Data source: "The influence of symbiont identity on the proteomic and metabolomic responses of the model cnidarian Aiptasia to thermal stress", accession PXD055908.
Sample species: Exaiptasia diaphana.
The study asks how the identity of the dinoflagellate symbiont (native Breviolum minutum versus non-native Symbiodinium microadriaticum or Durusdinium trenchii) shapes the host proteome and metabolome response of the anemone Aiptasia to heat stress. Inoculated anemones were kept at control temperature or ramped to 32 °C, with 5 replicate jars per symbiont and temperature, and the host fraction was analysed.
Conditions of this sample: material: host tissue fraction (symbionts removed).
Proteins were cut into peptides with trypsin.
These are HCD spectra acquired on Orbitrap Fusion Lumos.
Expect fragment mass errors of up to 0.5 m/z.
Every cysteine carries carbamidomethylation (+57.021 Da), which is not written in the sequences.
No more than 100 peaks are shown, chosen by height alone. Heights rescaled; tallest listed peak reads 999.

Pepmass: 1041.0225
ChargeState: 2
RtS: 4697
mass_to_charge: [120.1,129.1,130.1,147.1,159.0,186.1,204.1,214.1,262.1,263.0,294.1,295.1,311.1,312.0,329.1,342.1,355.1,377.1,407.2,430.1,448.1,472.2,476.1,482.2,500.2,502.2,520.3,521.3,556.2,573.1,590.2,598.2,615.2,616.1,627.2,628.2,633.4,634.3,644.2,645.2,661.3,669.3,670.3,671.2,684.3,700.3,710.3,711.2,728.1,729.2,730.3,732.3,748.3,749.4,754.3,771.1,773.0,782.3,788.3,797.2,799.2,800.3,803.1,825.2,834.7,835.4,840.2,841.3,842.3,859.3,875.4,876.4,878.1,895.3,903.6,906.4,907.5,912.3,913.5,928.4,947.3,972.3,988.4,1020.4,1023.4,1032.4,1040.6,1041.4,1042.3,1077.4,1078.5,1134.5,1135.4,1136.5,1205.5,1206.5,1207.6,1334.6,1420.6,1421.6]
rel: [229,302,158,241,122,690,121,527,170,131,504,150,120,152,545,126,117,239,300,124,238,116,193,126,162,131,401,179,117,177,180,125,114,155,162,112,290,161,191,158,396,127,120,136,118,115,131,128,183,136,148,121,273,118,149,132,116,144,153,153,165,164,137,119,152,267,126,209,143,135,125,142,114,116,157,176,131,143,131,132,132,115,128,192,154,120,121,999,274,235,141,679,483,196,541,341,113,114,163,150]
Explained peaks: 147.1 is y1 +K, 294.1 is y2 +F, 407.2 is y3 +I, 520.3 is y4 +L, 633.4 is y5 +I, 835.4 is y7 +SD, 906.4 is y8 +A, 1020.4 is y9 +N, 1077.4 is y10 +G, 1134.5 is y11 +G, 1205.5 is y12 +A, 214.1 is b2 +NV, 329.1 is b3 +D, 476.1 is b4 +F, 590.2 is b5 +N, 661.3 is b6 +A, 876.4 is b8 +SQ, 947.3 is b9 +A, 129.1 is y1-H2O, 311.1 is b3-H2O, 312.0 is b3-NH3, 573.1 is b5-NH3, 644.2 is b6-NH3, 730.3 is b7-H2O, 859.3 is b8-NH3, 186.1 is a2, 448.1 is a4, 748.3 is b7 or y6, 1420.6 is y14 or a15, 120.1 is immonium F, 521.3 is y4 13C, 907.5 is y8 13C, 1078.5 is y10 13C, 1135.4 is y11 13C, 1206.5 is y12 13C
Interpretation: NVDFNASQAGGNASDILIFK
Confidence: very high, 99%
Alternative assignments: none
Modified residues: none | Intensity explained: 50% | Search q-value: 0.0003 | Source protein: Beta/gamma crystallin 'Greek key' domain-containing protein (A0A913X303) | Neutral mass: 2080.030 Da